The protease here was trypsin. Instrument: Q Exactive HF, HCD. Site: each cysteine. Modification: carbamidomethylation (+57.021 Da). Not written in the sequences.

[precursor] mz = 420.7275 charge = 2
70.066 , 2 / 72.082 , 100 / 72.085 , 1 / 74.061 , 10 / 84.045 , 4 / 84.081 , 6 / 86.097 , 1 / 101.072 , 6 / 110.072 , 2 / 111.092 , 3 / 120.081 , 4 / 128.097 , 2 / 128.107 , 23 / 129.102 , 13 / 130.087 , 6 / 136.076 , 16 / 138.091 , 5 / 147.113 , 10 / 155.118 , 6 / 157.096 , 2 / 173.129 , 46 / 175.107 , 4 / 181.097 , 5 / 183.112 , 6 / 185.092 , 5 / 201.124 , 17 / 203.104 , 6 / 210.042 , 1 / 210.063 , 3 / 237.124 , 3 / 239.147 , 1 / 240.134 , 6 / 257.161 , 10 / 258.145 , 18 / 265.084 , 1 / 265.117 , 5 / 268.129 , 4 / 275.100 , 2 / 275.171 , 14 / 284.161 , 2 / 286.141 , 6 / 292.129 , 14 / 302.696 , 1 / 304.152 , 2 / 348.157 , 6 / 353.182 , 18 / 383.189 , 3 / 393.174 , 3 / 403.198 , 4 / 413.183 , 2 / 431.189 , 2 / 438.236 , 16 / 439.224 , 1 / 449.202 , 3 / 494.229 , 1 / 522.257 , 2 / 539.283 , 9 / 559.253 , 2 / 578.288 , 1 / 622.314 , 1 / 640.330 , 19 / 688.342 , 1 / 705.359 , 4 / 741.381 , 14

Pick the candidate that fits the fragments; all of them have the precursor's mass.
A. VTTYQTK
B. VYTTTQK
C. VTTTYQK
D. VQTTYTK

C, sequence VTTTYQK.

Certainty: 99%
Ion assignments:
imm(V)	72.082
imm(T)	74.061
imm(Q-NH3)	84.045
imm(K-NH3)	84.081
imm(Q)	101.072
y1-H2O	129.102
y1-NH3	130.087
imm(Y)	136.076
y1	147.113
a2	173.129
internal TT-CO	175.107
b2-H2O	183.112
internal TT-H2O	185.092
b2	201.124
internal TT	203.104
internal TY-CO	237.124
y2-H2O	257.161
y2-NH3	258.145
internal TY	265.117
y2	275.171
b3-H2O	284.161
internal TTT-H2O	286.141
internal YQ	292.129
internal TTT	304.152
y3	438.236
y4-NH3	522.257
y4	539.283
y5-H2O	622.314
y5	640.330
y6	741.381